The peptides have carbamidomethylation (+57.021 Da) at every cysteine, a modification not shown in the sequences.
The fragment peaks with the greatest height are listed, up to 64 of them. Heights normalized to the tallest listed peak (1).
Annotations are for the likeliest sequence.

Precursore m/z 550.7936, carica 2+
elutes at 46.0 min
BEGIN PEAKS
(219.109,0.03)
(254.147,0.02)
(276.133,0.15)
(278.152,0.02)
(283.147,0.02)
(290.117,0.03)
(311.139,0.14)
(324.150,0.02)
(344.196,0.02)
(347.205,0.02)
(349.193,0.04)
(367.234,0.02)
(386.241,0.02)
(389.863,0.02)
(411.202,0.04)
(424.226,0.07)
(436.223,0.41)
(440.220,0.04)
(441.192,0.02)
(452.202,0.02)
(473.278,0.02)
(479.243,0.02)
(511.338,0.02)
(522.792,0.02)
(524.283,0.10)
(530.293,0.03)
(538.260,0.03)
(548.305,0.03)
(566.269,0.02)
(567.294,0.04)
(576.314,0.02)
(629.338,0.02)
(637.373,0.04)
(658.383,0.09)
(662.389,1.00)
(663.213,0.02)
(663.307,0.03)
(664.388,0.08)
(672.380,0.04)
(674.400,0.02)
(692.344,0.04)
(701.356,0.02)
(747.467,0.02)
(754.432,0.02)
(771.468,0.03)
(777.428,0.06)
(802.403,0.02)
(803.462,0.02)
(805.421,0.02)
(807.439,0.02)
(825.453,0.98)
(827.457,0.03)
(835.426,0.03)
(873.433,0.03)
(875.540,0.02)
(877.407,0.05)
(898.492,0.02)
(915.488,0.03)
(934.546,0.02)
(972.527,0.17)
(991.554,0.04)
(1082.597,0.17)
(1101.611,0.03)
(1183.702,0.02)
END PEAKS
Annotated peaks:
276.13,b3
278.15,y2
290.12,int. SAM
311.14,int. FY
349.19,y3
424.23,int. FYL
436.22,y4
662.39,y6
805.42,b8-H2O
807.44,y7-H2O
825.45,y7
972.53,y8
Likeliest peptide: GAFYLLSAMK
Reliability: 99%
PTMs: none
Error: -0.9 ppm
Matched intensity: 64%
Cleavages seen: 6 of 9
Neutral mass: 1099.573 Da
Order not fixed by the main ion series: G1-A2, M9-K10

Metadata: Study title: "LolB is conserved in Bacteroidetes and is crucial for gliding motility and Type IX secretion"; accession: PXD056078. This sample is of Flavobacterium johnsoniae origin. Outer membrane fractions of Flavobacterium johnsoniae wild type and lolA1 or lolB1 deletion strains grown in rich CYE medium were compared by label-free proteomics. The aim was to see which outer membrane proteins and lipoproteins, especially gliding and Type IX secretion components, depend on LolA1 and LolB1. Proteins were cut into peptides with trypsin. Measured on timsTOF Pro.